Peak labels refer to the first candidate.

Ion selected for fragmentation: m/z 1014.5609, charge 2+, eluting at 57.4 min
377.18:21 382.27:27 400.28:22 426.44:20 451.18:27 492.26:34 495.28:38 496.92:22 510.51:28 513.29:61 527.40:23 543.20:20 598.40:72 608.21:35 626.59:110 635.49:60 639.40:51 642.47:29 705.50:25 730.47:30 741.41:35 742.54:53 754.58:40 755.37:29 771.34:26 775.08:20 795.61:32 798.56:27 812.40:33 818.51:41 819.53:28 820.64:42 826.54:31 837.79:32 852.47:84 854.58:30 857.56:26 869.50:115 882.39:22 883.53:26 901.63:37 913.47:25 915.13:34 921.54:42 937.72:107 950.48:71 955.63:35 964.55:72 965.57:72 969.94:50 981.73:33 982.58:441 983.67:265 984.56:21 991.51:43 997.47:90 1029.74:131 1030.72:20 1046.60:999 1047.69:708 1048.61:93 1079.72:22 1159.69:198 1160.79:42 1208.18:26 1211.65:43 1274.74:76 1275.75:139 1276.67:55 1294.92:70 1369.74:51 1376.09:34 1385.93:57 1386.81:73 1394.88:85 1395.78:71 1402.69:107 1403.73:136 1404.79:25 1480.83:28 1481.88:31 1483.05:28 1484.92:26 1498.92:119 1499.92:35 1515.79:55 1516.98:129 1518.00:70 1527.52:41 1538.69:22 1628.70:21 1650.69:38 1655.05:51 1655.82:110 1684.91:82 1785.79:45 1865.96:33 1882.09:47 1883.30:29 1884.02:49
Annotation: y(9) = 1046.60, y(9) isotope = 1047.69, b(10) = 982.58, b(10) isotope = 983.67, y(10) = 1159.69, y(13)-NH3 = 1498.92, b(9) = 869.50, b(7) = 626.59, y(12) = 1402.69, b(9)-NH3 = 852.47, y(11) = 1274.74, b(10)-H2O = 964.55, a(7) = 598.40, b(6) = 513.29, y(5) = 635.49, y(13) = 1515.79, b(18) = 1882.09, y(10) isotope = 1160.79, b(8) = 754.58, b(6)-H2O = 495.28, y(13)-NH3 isotope = 1499.92, b(5)-H2O = 382.27, b(5) = 400.28, b(11) = 1079.72
Best match: AVTGAIIQDIPSQVNNFIK [0.99]
PTMs: none
Formula: C91H150N24O28
Bonds covered: 9 of 18
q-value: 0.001
Protein: GDSLlike lipase/acylhydrolase domain containing protein (ACA1_384400, L8HBE9)
Residues: 184-202
Taxon: Acanthamoeba castellanii
Neutral mass: 2027.107 Da
Order not shown by the fragments: A1-A5, S12-V14, N15-I18

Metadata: The sample was sourced from Acanthamoeba castellanii. Sample conditions: strain: ATCC 30010; material: extracellular vesicles from culture supernatant; medium: PYG medium (proteose peptone yeast extract glucose); extract: exosome-like vesicle protein, trypsin digest, desalted. enzyme=trypsin. Fragment spectra were generated by CID and measured on LTQ Orbitrap. Fragment tolerance: 0.5 m/z.